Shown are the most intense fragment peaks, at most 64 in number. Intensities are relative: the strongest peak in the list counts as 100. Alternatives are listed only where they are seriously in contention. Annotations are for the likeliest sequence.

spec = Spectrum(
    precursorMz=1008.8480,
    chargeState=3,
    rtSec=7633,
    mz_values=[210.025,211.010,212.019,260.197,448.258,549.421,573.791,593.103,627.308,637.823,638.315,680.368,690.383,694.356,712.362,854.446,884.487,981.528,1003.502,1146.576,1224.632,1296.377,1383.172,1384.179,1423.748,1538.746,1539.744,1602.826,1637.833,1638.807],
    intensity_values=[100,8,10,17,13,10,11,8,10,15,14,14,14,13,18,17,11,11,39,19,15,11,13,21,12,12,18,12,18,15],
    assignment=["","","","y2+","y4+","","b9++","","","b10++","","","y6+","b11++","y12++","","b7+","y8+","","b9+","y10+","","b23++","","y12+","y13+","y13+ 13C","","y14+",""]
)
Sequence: TIRKPC(cam)QFDQIVDAQNEKYIEGMLK
Confidence: probable, 90%
Monoisotopic mass: 3023.5209 Da | Neutral mass: 3023.522 Da

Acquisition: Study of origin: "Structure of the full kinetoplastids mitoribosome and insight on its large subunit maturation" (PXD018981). Organisms in this study: Leishmania tarentolae and Trypanosoma cruzi cruzi. The peptides come from proteins digested with trypsin. MS instrument: Q Exactive.